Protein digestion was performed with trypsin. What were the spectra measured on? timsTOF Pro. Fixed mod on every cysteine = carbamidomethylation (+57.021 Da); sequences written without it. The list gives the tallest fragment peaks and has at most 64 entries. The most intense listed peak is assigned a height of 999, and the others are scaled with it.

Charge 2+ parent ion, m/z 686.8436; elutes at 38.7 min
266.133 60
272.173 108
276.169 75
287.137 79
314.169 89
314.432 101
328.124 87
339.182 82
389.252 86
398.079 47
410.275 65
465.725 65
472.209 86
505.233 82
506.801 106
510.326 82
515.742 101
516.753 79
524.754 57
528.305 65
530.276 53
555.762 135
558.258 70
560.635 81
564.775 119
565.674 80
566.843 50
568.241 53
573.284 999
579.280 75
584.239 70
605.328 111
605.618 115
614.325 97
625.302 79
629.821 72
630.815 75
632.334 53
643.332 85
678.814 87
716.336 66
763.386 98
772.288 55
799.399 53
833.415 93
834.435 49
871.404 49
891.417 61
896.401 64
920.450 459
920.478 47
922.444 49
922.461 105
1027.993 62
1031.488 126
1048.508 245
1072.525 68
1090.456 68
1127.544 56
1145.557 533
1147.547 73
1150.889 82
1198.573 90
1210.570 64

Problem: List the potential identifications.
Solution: NLPQSGYSHLTR, probability 0.99

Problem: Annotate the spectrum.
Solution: 573.284 y10++, 1145.557 y10+, 920.450 y8+, 1048.508 y9+, 1031.488 y9-NH3+, 564.775 y10-NH3++, 515.742 y9-H2O++, 833.415 y7+, 1198.573 b11+, 389.252 y3+, 276.169 y2+, 579.280 b6-H2O+, 629.821 y11++, 524.754 y9++, 1127.544 y10-H2O+

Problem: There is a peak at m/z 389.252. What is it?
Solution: That's y3+ at m/z 389.252, in other words the last 3 residues (LTR), charge 1+.